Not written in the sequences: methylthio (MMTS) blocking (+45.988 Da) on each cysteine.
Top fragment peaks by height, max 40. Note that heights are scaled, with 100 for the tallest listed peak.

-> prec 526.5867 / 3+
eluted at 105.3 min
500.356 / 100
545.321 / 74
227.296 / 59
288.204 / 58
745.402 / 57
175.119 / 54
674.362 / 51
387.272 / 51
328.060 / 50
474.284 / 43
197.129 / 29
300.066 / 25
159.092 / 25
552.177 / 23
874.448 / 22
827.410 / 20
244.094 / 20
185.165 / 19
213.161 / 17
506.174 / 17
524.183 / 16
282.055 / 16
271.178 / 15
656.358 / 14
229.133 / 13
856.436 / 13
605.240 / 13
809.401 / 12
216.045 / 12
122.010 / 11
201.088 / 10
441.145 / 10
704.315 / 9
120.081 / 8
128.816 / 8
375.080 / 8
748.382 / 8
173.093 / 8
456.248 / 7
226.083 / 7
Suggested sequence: VLNECVEAEAWLR
Conf.: secure, 99%
Calculated mass: 1576.7378 Da
Precursor error: +0.3 ppm
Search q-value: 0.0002
Order not shown by the fragments: V1-L2, N3-E4
Assignments:
500.356 / 100 "?"
545.321 / 74 "y4+"
227.296 / 59 "?"
288.204 / 58 "y2+"
745.402 / 57 "y6+"
175.119 / 54 "y1+"
674.362 / 51 "y5+"
387.272 / 51 "?"
328.060 / 50 "?"
474.284 / 43 "y3+"
197.129 / 29 "?"
300.066 / 25 "?"
159.092 / 25 "immonium W"
552.177 / 23 "?"
874.448 / 22 "y7+"
827.410 / 20 "?"
244.094 / 20 "int(NE)"
185.165 / 19 "a2+"
213.161 / 17 "b2+"
506.174 / 17 "int(LNEC)"
524.183 / 16 "?"
282.055 / 16 "?"
271.178 / 15 "y2-NH3+"
656.358 / 14 "y5-H2O+"
229.133 / 13 "y3-NH3++"
856.436 / 13 "y7-H2O+"
605.240 / 13 "b5+"
809.401 / 12 "?"
216.045 / 12 "?"
122.010 / 11 "?"
201.088 / 10 "int(EA)"
441.145 / 10 "?"
704.315 / 9 "b6+"
120.081 / 8 "?"
128.816 / 8 "?"
375.080 / 8 "?"
748.382 / 8 "?"
173.093 / 8 "int(EA-CO)"
456.248 / 7 "b4+"
226.083 / 7 "int(NE-H2O)"

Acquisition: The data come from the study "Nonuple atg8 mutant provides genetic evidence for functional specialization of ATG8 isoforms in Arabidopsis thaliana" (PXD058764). The sample derives from Arabidopsis thaliana. The protein sample was treated with trypsin for digestion. MS2 spectra: HCD, acquired on Orbitrap Exploris 480.